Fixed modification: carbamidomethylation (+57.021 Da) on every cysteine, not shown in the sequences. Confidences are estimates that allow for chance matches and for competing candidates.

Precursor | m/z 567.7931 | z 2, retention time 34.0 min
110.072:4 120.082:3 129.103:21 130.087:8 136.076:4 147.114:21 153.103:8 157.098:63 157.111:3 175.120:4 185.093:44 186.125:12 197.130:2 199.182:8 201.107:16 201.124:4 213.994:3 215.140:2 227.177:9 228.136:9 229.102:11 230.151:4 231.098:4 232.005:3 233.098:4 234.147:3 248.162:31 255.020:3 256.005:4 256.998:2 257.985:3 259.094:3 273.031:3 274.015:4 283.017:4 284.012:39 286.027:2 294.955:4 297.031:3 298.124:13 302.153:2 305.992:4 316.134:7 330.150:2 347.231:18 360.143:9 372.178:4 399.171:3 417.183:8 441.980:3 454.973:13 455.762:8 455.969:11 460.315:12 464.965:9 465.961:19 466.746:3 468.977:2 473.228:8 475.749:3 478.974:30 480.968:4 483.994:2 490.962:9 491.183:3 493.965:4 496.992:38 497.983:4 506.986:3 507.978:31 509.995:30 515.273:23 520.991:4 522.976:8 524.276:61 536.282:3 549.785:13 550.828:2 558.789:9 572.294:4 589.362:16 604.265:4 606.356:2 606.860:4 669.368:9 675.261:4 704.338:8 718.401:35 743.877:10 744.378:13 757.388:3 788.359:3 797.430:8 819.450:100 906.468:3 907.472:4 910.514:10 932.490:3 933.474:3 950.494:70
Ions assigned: 129.103: y1-H2O; 130.087: y1-NH3; 147.114: y1; 157.098: a2; 185.093: b2; 201.107: PM-CO internal; 201.124: VT internal; 229.102: PM internal; 230.151: y2-H2O; 231.098: TE internal; 233.098: MT internal; 248.162: y2; 259.094: EE internal; 298.124: b3-H2O; 316.134: b3; 330.150: PMT internal; 347.231: y3; 360.143: TEE internal; 372.178: EEI internal; 399.171: b4-H2O; 417.183: b4; 460.315: y4; 466.746: y8-H2O 2+; 473.228: TEEI internal; 475.749: y8 2+; 491.183: MTEE internal; 515.273: y9-H2O 2+; 524.276: y9 2+; 558.789: precursor-H2O 2+; 589.362: y5; 718.401: y6; 788.359: b7; 819.450: y7; 932.490: y8-H2O; 933.474: y8-NH3; 950.494: y8
First choice: SPMTEEIVTK (99%)
Formula: C48H83N11O18S
Backbone bonds with an ion: 9 of 9
Protein: PiggyBac transposable element-derived protein 1 (PGBD1, Q96JS3)
Protein positions: 255-264
Protein's organism: Homo sapiens
Order not shown by the fragments: none

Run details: The biological source of the sample is Homo sapiens. Peptides were fragmented with HCD.